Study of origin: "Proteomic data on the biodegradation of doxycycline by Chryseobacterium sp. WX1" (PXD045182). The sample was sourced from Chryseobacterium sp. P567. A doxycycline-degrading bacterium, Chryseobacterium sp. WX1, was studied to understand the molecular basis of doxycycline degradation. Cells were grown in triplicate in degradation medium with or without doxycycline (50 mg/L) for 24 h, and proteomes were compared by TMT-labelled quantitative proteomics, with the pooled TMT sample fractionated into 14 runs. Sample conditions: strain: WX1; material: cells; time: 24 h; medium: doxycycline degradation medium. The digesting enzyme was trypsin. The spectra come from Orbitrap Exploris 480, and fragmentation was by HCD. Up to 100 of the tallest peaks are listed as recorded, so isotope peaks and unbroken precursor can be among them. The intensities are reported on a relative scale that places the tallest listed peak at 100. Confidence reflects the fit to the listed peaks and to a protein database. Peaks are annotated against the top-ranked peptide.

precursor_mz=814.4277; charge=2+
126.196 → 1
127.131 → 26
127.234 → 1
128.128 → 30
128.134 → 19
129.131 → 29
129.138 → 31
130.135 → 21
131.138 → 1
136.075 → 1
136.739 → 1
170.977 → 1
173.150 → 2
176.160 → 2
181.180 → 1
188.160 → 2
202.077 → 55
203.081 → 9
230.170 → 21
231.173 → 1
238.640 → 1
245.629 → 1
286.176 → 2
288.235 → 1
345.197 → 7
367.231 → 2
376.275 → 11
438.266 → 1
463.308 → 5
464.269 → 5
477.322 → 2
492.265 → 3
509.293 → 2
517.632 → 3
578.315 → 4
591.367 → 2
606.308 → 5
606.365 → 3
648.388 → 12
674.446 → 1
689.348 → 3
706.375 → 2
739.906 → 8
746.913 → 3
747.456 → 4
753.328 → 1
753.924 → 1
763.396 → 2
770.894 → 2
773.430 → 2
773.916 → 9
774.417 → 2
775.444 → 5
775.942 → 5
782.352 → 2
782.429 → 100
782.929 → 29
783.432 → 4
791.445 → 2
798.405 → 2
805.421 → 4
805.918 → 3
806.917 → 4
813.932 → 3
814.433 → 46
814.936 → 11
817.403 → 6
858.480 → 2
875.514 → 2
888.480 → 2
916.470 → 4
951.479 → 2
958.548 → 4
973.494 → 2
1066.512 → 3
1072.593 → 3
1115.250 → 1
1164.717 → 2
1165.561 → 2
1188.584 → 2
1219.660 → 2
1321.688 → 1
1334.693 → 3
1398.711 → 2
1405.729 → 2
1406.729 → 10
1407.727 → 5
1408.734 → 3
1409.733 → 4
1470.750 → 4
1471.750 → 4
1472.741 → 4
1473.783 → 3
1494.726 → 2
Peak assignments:
376.28,y(1) +K[TMT6plex]
463.31,y(2) +S
591.37,y(3) +Q
648.39,y(4) +G
747.46,y(5) +V
875.51,y(6) +Q
345.20,b(1) +[TMT6plex]-D
492.27,b(2) +F
606.31,b(3) +N
1165.56,b(8)
858.48,y(6)-17
958.55,y(7)-64
1072.59,y(8)-64
1219.66,y(9)-64
689.35,b(4)-64
817.40,b(5)-64
916.47,b(6)-64
973.49,b(7)-64
1188.58,b(9)-64
464.27,a(2)
578.32,a(3)
782.43,prec-64^2
805.42,prec-18^2
814.43,prec^2
230.17,intact tag
127.13,reporter ion
128.13,reporter ion
128.13,reporter ion
129.13,reporter ion
129.14,reporter ion
130.14,reporter ion
131.14,reporter ion
231.17,intact tag isotope
782.93,prec-64^2 isotope
783.43,prec-64^2 2nd isotope
805.92,prec-18^2 isotope
814.94,prec^2 isotope
Possible peptides:
1. [TMT6plex]-DFNM[Oxidation]QVGQSK[TMT6plex] - 99%
Mods: a TMT 6/10/11-plex tag on the N-terminus, oxidation on M4 and a TMT 6/10/11-plex tag on K10; Calculated monoisotopic mass: 1626.8441 Da; Precursor error: -2.0 ppm; Intensity explained: 70%; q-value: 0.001; Observed mass: 1626.841 Da; Order not fixed by the main ion series: none